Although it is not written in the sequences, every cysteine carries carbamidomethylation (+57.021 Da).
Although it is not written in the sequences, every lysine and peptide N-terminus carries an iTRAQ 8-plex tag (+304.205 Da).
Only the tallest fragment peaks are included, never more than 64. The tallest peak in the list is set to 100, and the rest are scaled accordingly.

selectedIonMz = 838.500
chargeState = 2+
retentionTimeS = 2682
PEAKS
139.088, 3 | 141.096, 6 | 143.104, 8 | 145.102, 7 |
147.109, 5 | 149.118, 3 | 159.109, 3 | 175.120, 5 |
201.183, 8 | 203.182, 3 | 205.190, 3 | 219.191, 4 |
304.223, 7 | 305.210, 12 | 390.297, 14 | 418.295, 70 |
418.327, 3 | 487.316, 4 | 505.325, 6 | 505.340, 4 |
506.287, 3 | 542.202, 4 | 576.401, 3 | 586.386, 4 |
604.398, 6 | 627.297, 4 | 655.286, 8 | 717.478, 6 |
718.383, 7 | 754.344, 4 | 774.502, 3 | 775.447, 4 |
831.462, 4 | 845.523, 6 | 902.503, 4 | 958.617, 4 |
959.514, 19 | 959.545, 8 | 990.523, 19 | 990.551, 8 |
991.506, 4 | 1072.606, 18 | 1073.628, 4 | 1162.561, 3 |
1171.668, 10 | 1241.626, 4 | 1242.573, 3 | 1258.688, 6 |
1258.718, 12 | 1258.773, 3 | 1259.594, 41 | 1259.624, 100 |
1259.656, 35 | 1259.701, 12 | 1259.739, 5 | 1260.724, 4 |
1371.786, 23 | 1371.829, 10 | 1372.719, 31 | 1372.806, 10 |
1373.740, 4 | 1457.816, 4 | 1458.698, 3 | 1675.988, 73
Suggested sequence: LSVLGAITSVQQR (confident)
Modified residues: only the fixed ones | Calculated monoisotopic mass: 1674.9935 Da | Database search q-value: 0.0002 | Measured neutral mass: 1674.985 Da
Annotation:
175.12: y1
305.21: intact tag
390.30: a1
418.30: b1
487.32: b2-H2O
505.33: b2
576.40: a3
586.39: b3-H2O
604.40: b3
717.48: b4
718.38: y6
774.50: b5
831.46: y7
845.52: b6
902.50: y8
958.62: b7
959.51: y9
1072.61: y10
1171.67: y11
1258.72: y12
1675.99: precursor

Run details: Species of origin: Mus musculus. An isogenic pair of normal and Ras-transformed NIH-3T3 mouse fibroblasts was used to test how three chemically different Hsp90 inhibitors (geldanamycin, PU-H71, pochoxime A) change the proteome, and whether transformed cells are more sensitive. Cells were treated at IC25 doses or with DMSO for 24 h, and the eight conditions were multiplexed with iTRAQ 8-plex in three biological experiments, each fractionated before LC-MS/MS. Conditions of this sample: material: cultured fibroblast cells; time: 24 h treatment; medium: DMEM with 10% fetal bovine serum; mixed in run: normal NIH-3T3 and Ras-transformed NIH-3T3 cells treated with vehicle (DMSO), geldanamycin, PU-H71 or pochoxime A. Digested with trypsin. The mass spectrometer used for acquisition was TripleTOF 5600.